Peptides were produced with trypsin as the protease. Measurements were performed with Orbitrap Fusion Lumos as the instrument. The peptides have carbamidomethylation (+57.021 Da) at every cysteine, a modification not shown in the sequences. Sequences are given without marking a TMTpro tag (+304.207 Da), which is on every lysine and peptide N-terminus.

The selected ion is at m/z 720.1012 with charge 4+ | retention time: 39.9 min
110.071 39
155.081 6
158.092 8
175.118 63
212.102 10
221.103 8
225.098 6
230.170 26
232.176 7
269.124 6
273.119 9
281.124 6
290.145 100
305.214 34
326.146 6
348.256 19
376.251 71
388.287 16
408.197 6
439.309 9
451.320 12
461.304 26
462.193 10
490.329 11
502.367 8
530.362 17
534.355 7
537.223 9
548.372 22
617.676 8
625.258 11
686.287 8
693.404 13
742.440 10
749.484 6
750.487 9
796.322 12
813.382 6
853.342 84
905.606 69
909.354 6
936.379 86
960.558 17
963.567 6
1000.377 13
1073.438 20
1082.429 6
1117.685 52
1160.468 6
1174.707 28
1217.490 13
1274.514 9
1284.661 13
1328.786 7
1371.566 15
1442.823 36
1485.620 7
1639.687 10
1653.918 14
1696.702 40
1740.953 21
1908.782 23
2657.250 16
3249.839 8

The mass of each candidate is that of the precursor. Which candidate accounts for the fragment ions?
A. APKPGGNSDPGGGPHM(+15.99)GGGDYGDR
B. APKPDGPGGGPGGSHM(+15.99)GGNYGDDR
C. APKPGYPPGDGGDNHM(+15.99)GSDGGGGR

Candidate B, APKPDGPGGGPGGSHM(+15.99)GGNYGDDR.

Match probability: 99%
Explained peaks:
175.12 y1 +R
290.15 y2 +D
462.19 y4 +GD
625.26 y5 +Y
796.32 y7 +GN
853.34 y8 +G
1000.38 y9 +M(+15.99)
376.25 b1 +A
905.61 b3 +PK
1117.69 b5 +PD
1174.71 b6 +G
1328.79 b8 +PG
693.40 b9 2+ +G
1442.82 b10 +G
1653.92 b13 +PGG
1740.95 b14 +S
158.09 y1-NH3
273.12 y2-NH3
936.38 y9-CH4SO
1073.44 y10-CH4SO
1160.47 y11-CH4SO
1217.49 y12-CH4SO
1274.51 y13-CH4SO
1371.57 y14-CH4SO
1639.69 y18-CH4SO
1696.70 y19-CH4SO
1908.78 y21-CH4SO
348.26 a1
155.08 internal GP
212.10 internal GPG
225.10 internal SH
269.12 internal GPGG
502.37 internal PK-CO
530.36 internal PK
742.44 internal PKPD
110.07 Imm-H
305.21 intact tag